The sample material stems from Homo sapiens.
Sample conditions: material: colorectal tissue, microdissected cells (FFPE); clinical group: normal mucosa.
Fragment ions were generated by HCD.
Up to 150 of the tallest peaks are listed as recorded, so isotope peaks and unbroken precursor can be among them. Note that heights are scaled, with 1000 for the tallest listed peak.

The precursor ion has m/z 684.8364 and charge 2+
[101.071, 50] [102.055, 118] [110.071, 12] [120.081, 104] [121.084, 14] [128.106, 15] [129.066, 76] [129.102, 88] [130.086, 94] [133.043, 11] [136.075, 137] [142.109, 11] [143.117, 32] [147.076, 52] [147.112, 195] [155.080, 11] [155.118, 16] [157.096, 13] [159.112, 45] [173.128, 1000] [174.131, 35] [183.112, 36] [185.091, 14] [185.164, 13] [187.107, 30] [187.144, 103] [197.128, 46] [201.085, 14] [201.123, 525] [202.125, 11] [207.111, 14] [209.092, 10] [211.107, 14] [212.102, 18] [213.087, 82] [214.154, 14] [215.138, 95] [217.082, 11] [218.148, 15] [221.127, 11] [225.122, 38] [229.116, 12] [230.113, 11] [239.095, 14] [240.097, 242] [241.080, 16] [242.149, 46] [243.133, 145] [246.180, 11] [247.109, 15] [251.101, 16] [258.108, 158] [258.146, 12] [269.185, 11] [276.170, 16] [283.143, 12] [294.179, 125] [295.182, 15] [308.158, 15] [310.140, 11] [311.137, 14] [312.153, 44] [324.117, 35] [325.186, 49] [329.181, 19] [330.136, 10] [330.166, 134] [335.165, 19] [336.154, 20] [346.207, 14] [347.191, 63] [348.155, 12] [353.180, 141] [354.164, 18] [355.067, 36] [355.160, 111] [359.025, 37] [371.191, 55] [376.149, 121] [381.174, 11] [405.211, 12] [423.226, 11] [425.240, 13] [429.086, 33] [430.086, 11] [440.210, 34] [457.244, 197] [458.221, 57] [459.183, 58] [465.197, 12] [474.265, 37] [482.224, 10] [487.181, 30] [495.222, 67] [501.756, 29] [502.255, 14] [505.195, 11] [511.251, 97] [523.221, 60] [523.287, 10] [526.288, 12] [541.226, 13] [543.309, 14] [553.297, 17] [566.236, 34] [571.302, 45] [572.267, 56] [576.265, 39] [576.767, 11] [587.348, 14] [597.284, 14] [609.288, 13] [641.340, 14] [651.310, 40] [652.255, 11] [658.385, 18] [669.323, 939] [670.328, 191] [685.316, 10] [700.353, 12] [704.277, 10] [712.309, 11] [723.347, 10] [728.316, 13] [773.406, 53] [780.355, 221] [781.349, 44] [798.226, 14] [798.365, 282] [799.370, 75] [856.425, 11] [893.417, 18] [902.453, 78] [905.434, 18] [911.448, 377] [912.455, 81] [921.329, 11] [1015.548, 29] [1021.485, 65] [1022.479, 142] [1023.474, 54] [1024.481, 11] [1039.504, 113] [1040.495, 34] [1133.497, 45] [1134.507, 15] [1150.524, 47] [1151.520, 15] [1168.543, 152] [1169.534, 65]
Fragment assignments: y1 +K = 147.112, y2 +F = 294.179, y3 +Y = 457.244, y4 +D = 572.267, y5 +P = 669.323, y5²⁺ = 335.165, y6 +E = 798.365, y7 +L = 911.448, y8 +Q = 1039.504, y9 +E = 1168.543, b2 +SL = 201.123, b3 +E = 330.166, b4 +Q = 458.221, b5 +L = 571.302, b6 +E = 700.353, y1-H2O = 129.102, y1-NH3 = 130.086, y2-H2O = 276.170, y5-H2O = 651.310, y6-H2O = 780.355, y8-H2O = 1021.485, y8-NH3 = 1022.479, y8-H2O²⁺ = 511.251, y9-H2O = 1150.524, y9-NH3²⁺ = 576.265, b2-H2O = 183.112, b3-H2O = 312.153, b4-H2O = 440.210, b5-H2O = 553.297, a2 = 173.128, a5 = 543.309, internal-PD-CO = 185.091, internal-PD = 213.087, internal-QL-CO = 214.154, internal-LE-CO = 215.138, internal-LE-H2O = 225.122, internal-EQ-CO = 230.113, internal-EQ-H2O = 240.097, internal-QL = 242.149, internal-LE = 243.133, internal-EQ = 258.108, internal-YF-CO = 283.143, internal-YF = 311.137, internal-LEQ-H2O = 353.180, internal-LEQ = 371.191, internal-PDY = 376.149, immonium Q = 101.071, immonium E = 102.055, immonium F = 120.081, immonium Y = 136.075, immonium F isotope = 121.084, a2 isotope = 174.131, b2 isotope = 202.125, y2 isotope = 295.182, y9-NH3²⁺ isotope = 576.767, y5 isotope = 670.328, y6 isotope = 799.370, y7 isotope = 912.455, y8-NH3 isotope = 1023.474, y8-NH3 2nd isotope = 1024.481, y9-H2O isotope = 1151.520
Top candidate: SLEQLEPDYFK
Assignment confidence: 0.99
Also possible: none close
Molecular formula: C63H93N13O21 | Calculated monoisotopic mass: 1367.6609 Da | Precursor mass error: -1.9 ppm | Share of listed intensity explained: 77%